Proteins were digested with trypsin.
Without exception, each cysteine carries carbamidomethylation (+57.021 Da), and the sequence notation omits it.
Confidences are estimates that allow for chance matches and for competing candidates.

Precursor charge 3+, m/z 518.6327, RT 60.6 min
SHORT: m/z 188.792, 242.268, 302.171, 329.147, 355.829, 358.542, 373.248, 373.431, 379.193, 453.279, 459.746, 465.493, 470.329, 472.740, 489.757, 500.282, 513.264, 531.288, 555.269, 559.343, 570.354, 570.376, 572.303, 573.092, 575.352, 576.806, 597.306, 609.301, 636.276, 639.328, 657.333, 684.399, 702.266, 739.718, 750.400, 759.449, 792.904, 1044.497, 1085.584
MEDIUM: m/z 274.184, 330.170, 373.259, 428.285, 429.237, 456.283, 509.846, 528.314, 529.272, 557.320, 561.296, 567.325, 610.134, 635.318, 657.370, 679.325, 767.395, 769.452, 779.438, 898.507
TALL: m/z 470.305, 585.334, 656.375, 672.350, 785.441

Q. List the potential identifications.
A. KLDVTDLLADPVVR
Confidence: 99%

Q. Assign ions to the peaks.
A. 274.184 [y2], 373.259 [y3], 428.285 [a4], 453.279 [y4-NH3], 456.283 [b4], 470.305 [y4], 557.320 [b5], 567.325 [y5-H2O], 585.334 [y5], 656.375 [y6], 672.350 [b6], 769.452 [y7], 785.441 [b7], 898.507 [b8]

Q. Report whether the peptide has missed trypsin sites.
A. The count is 1, after K1.

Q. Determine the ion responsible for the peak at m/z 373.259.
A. m/z 373.259, ion y3, the last 3 residues (VVR), charge 1+.

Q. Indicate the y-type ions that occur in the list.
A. y2, y3, y4, y5, y6 and y7.